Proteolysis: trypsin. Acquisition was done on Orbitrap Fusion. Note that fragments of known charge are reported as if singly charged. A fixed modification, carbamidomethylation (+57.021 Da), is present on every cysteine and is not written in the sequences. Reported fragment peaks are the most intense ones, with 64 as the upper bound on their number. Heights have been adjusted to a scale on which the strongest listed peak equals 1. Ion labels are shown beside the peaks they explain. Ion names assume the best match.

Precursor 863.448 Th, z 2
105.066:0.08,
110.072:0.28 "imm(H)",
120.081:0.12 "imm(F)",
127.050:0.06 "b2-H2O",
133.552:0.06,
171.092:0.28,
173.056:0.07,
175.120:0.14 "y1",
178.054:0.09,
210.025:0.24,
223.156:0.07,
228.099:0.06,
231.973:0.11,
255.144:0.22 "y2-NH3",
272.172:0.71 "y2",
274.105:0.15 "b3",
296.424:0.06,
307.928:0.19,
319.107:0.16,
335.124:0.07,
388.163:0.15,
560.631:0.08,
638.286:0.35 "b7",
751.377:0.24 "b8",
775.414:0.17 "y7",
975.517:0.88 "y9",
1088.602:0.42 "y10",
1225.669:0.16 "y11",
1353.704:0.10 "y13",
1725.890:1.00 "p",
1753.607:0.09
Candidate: GSEVGAHILSGAVFEPR (0.99)
Mods: none | Chemical formula: C76H120N22O24 | Calculated mass: 1724.8846 Da | Intensity explained: 73% | Bonds covered: 8 of 16 | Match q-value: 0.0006